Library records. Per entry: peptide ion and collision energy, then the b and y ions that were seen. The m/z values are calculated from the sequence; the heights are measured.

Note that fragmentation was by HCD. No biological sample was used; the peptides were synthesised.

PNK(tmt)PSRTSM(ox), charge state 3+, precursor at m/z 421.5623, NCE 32
166.053 = 1300 [y_1];
212.103 = 4599 [b_2];
253.085 = 600 [y_2];
285.184 = 3300 [b_3^2];
347.663 = 800 [y_6^2];
510.234 = 900 [y_4];
526.292 = 4299 [y_7^2];
569.361 = 300 [b_3];
583.313 = 5600 [y_8^2];
597.266 = 1999 [y_5];
694.319 = 9999 [y_6]

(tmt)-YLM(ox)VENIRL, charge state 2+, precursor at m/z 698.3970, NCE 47
132.102 = 200 [y_1];
288.203 = 2500 [y_2];
393.234 = 9999 [b_1];
401.287 = 1000 [y_3];
506.318 = 7299 [b_2];
515.330 = 2500 [y_4];
644.373 = 600 [y_5];
653.353 = 1700 [b_3];
743.441 = 1200 [y_6];
752.421 = 400 [b_4];
881.464 = 200 [b_5];
1003.560 = 300 [y_8]

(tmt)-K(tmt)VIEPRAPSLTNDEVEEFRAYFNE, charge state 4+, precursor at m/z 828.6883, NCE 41
148.060 = 2300 [y_1];
262.103 = 1100 [y_2];
294.218 = 1500 [b_1^2];
343.752 = 2099 [b_2^2];
394.597 = 1000 [b_6^3];
400.294 = 1800 [b_3^2];
464.815 = 6098 [b_4^2];
517.333 = 700 [b_10^3];
551.015 = 900 [b_11^3];
587.428 = 2700 [b_1];
589.029 = 1999 [b_12^3];
591.392 = 1500 [b_6^2];
626.911 = 700 [b_7^2];
627.372 = 9999 [b_13^3];
670.386 = 3999 [b_14^3];
686.497 = 1000 [b_2];
718.953 = 1100 [b_9^2];
775.495 = 1700 [b_10^2];
799.373 = 800 [y_6];
799.581 = 1700 [b_3];
826.019 = 1000 [b_11^2];
883.040 = 1100 [b_12^2];
890.494 = 1300 [b_19^3];
928.623 = 6000 [b_4];
940.554 = 6899 [b_13^2];
946.442 = 2900 [y_7];
1005.075 = 2400 [b_14^2];
1075.484 = 1999 [y_8];
1119.131 = 1200 [b_16^2];
1192.561 = 1000 [y_20^2];
1204.527 = 3200 [y_9];
1303.595 = 2099 [y_10]

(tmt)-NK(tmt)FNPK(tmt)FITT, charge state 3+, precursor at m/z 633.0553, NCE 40
120.066 = 737 [y_1];
221.113 = 1263 [y_2];
344.213 = 1999 [b_1];
351.239 = 3157 [b_2^2];
424.773 = 2736 [b_3^2];
468.292 = 1684 [y_6^2];
481.795 = 9999 [b_4^2];
530.321 = 842 [b_5^2];
701.471 = 631 [b_2];
708.950 = 1052 [b_6^2];
777.476 = 421 [y_9^2];
782.484 = 631 [b_7^2];
838.524 = 421 [y_5];
839.026 = 211 [b_8^2];
848.539 = 842 [b_3];
889.550 = 105 [b_9^2];
935.576 = 2104 [y_6];
962.582 = 1789 [b_4];
1049.619 = 421 [y_7];
1059.635 = 105 [b_5];
1196.688 = 211 [y_8]

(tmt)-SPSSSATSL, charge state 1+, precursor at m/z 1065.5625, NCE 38
219.134 = 300 [y_2];
317.202 = 9999 [b_1];
320.182 = 200 [y_3];
414.255 = 200 [b_2];
501.287 = 2500 [b_3];
588.319 = 3100 [b_4];
675.351 = 4499 [b_5];
746.388 = 3401 [b_6];
749.368 = 1100 [y_8];
847.436 = 1999 [b_7];
934.468 = 1000 [b_8]

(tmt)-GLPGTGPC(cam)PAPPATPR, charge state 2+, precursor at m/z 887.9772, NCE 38
175.119 = 700 [y_1];
272.172 = 1600 [y_2];
287.192 = 9398 [b_1];
373.219 = 600 [y_3];
400.276 = 9999 [b_2];
444.257 = 100 [y_4];
497.328 = 300 [b_3];
541.309 = 800 [y_5];
554.350 = 900 [b_4];
638.362 = 3701 [y_6];
655.398 = 1400 [b_5];
688.343 = 1000 [y_14^2];
709.399 = 400 [y_7];
712.419 = 1600 [b_6];
744.885 = 200 [y_15^2];
806.452 = 2600 [y_8];
966.483 = 400 [y_9];
969.503 = 1200 [b_8];
1063.535 = 1200 [y_10];
1066.555 = 100 [b_9];
1120.557 = 1400 [y_11];
1137.592 = 1400 [b_10];
1221.604 = 400 [y_12];
1278.626 = 600 [y_13];
1375.679 = 4499 [y_14]

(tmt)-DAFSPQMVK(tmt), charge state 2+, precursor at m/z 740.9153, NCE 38
345.197 = 8900 [b_1];
376.276 = 9999 [y_1];
416.234 = 6801 [b_2];
475.344 = 3401 [y_2];
563.303 = 6699 [b_3];
606.385 = 2900 [y_3];
650.335 = 7797 [b_4];
734.443 = 1300 [y_4];
747.387 = 700 [b_5];
831.496 = 9599 [y_5];
875.446 = 4099 [b_6];
918.528 = 2900 [y_6];
1006.487 = 2600 [b_7];
1065.596 = 900 [y_7];
1105.555 = 1300 [b_8];
1136.634 = 1800 [y_8]

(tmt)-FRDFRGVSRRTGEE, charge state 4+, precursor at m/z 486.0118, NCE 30
267.173 = 100 [b_2^2];
324.687 = 400 [b_3^2];
382.871 = 100 [y_10^3];
431.893 = 9999 [y_11^3];
470.236 = 600 [y_12^3];
495.752 = 100 [y_9^2];
533.340 = 200 [b_2];
647.337 = 200 [y_11^2];
648.367 = 2300 [b_3]

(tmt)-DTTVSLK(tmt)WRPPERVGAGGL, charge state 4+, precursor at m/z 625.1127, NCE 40
132.102 = 5000 [y_1];
159.095 = 1999 [W immonium];
189.123 = 3000 [y_2];
345.197 = 3000 [b_1];
446.245 = 1999 [b_2];
476.764 = 1999 [y_10^2];
515.977 = 6000 [b_9^3];
547.292 = 5000 [b_3];
602.371 = 8998 [b_7^2];
629.373 = 1999 [y_7];
646.361 = 1999 [b_4];
695.411 = 1999 [b_8^2];
718.418 = 3000 [y_18^3];
733.393 = 1999 [b_5];
751.435 = 1000 [b_16^3];
855.468 = 1999 [y_9];
926.541 = 1999 [y_15^2];
952.521 = 9999 [y_10]

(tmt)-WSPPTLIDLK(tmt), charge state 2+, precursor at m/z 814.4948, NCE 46
376.276 = 6098 [y_1];
416.250 = 9599 [b_1];
489.360 = 9999 [y_2];
503.282 = 6000 [b_2];
563.358 = 200 [y_8^2];
600.334 = 300 [b_3];
604.387 = 3899 [y_3];
717.471 = 2099 [y_4];
798.435 = 900 [b_5];
830.555 = 1200 [y_5];
911.519 = 300 [b_6];
931.603 = 700 [y_6];
1028.655 = 1100 [y_7];
1125.708 = 700 [y_8];
1139.630 = 300 [b_8];
1212.740 = 200 [y_9]